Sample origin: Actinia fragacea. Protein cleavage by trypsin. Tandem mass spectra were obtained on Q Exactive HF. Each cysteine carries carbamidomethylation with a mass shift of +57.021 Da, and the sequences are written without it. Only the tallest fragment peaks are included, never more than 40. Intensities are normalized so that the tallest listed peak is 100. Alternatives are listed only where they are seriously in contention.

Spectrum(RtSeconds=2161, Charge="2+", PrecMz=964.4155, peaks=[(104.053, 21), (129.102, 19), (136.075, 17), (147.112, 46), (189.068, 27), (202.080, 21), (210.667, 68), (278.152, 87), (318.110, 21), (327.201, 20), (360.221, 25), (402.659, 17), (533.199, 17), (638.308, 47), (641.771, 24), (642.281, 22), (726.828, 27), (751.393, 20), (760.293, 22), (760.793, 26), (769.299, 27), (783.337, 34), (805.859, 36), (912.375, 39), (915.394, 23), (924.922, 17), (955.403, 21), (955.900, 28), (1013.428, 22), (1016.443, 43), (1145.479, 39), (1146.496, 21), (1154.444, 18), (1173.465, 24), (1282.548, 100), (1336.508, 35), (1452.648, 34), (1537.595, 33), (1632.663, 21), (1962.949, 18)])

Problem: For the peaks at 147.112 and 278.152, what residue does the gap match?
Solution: Spacing 131.040 -> methionine (M), residue mass 131.040.

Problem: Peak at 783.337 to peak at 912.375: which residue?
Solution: The spacing of 129.038 matches glutamate (E), whose residue mass is 129.043.

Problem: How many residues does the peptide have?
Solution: It has 17 residues.

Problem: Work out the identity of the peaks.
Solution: 147.112 -> y1, 278.152 -> y2, 915.394 -> y7, 1016.443 -> y8, 1145.479 -> y9, 1282.548 -> y10, 641.771 -> y10++, 1452.648 -> y12, 726.828 -> y12++, 805.859 -> y14++, 189.068 -> b2, 318.110 -> b3, 533.199 -> b6, 783.337 -> b8, 912.375 -> b9, 1013.428 -> b10, 1173.465 -> b11, 1336.508 -> b12, 1537.595 -> b14, 769.299 -> b14++, 129.102 -> y1-H2O, 760.293 -> b14-H2O++, 760.793 -> b14-NH3++, 1632.663 -> b15-H2O, 955.403 -> precursor-H2O++, 955.900 -> precursor-NH3++, 202.080 -> int(NS), 104.053 -> immonium M, 136.075 -> immonium Y

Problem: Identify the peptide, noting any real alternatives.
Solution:
- GMESAGIHETCYNSIMK, probable, 90%

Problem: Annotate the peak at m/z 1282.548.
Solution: m/z 1282.548 represents y10, namely the last 10 residues (HETCYNSIMK), charge 1+.